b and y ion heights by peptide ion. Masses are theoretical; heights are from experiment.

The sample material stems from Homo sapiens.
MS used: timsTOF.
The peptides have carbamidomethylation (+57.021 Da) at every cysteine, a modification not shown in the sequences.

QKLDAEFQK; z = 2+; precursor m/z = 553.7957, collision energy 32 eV
275.171;975 <y2>
422.240;975 <y3>
551.282;853 <y4>
556.309;634 <b5>
622.320;329 <y5>
737.346;865 <y6>
832.420;816 <b7>
850.430;853 <y7>
960.479;975 <b8>
978.525;999 <y8>

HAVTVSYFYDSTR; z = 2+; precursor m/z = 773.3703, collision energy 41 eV
363.199;441 <y3>
478.226;382 <y4>
508.288;999 <b5>
641.289;566 <y5>
788.357;382 <y6>
951.421;272 <y7>
1038.453;397 <y8>
1137.521;500 <y9>
1183.542;264 <b10>
1238.569;624 <y10>
1337.637;294 <y11>
1408.674;382 <y12>

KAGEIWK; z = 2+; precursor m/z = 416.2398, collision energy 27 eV
333.192;496 <y2>
386.203;656 <b4>
446.276;737 <y3>
499.287;547 <b5>
575.319;394 <y4>
632.340;759 <y5>
685.367;496 <b6>
703.377;999 <y6>

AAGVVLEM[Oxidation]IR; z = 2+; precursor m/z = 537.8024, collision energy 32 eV
288.203;492 <y2>
299.171;999 <b4>
435.238;507 <y3>
564.281;890 <y4>
677.365;558 <y5>
776.433;586 <y6>
787.402;80 <b8>
875.502;72 <y7>
932.523;355 <y8>
1003.560;188 <y9>

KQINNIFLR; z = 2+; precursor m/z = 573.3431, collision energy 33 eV
370.245;275 <b3>
435.271;135 <y3>
548.355;160 <y4>
662.398;282 <y5>
711.415;551 <b6>
776.441;794 <y6>
858.483;525 <b7>
889.525;557 <y7>
1017.584;999 <y8>

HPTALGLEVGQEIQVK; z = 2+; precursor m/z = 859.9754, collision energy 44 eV
407.204;397 <b4>
520.288;650 <b5>
577.309;987 <b6>
690.393;566 <b7>
801.446;759 <y7>
819.436;120 <b8>
918.504;999 <b9>
1029.557;722 <y9>
1103.584;120 <b11>
1142.642;626 <y10>
1232.627;554 <b12>
1484.832;602 <y14>

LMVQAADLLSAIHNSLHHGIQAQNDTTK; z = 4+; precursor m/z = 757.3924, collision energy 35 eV
245.132;999 <b2>
472.259;648 <b4>
543.296;258 <b5>
777.374;336 <y7>
832.411;515 <y15 2+>
905.432;367 <y8>
955.528;211 <b9>
993.001;234 <y18 2+>
1036.517;570 <y19 2+>
1075.538;304 <y10>
1207.115;468 <y22 2+>

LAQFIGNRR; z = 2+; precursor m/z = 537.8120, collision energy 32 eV
313.187;843 <b3>
445.263;632 <y3>
460.255;385 <b4>
502.284;669 <y4>
573.340;999 <b5>
615.369;935 <y5>
744.404;724 <b7>
762.437;312 <y6>
890.495;202 <y7>
900.505;174 <b8>

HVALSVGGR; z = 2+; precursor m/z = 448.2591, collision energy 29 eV
237.135;109 <b2>
289.162;58 <y3>
308.172;48 <b3>
388.230;49 <y4>
421.256;118 <b4>
475.262;208 <y5>
508.288;56 <b5>
588.346;159 <y6>
607.356;25 <b6>
659.383;999 <y7>
664.378;37 <b7>
721.399;20 <b8>
758.452;512 <y8>

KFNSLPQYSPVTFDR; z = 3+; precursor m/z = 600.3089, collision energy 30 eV
390.214;379 <b3>
538.262;999 <y4>
705.357;182 <y12 2+>
734.383;424 <y6>
815.441;409 <b7>
821.415;348 <y7>
984.479;394 <y8>

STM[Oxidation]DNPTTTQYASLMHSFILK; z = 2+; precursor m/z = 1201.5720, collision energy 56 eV
565.192;475 <b5>
607.381;396 <y5>
662.245;228 <b6>
744.440;999 <y6>
763.293;633 <b7>
875.481;890 <y7>
1146.634;326 <y10>
1309.697;89 <y11>

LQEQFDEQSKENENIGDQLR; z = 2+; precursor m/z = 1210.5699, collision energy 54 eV
588.310;999 <y5>
701.394;773 <y6>
761.346;309 <b6>
815.437;515 <y7>
1058.522;381 <y9>
1187.565;93 <y10>

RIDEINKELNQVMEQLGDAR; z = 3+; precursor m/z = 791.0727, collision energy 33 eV
385.219;611 <b3>
418.204;777 <y4>
499.767;703 <b8 2+>
514.262;749 <b4>
531.289;518 <y5>
613.330;305 <b10 2+>
627.346;213 <b5>
659.347;740 <y6>
677.360;805 <b11 2+>
726.894;999 <b12 2+>
741.389;870 <b6>
788.390;500 <y7>
792.414;694 <b13 2+>
815.914;351 <y14 2+>
856.935;805 <b14 2+>
872.936;574 <y15 2+>
919.430;879 <y8>
920.965;638 <b15 2+>
1018.499;462 <y9>
1111.611;712 <b9>

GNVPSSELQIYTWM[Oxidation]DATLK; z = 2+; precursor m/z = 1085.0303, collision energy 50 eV
271.140;999 <b3>
671.299;382 <b7>
912.442;598 <b9>
981.471;460 <y8>
1025.526;313 <b10>
1257.618;529 <y10>